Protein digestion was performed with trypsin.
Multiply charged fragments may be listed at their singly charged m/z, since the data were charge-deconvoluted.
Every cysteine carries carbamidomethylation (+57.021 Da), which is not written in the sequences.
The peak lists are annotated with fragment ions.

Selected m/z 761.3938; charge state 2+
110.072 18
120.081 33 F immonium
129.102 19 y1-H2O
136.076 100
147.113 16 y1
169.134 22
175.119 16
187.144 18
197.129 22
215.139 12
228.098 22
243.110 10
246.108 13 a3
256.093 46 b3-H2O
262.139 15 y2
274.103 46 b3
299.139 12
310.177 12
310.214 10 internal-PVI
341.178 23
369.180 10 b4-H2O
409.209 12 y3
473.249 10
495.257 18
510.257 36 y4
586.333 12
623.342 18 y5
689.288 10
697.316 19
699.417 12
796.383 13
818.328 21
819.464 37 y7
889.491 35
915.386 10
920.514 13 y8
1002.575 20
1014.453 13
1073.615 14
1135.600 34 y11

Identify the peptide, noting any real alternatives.
DGTIGSATPVITFDK - 99%

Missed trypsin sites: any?
Missed sites: 0.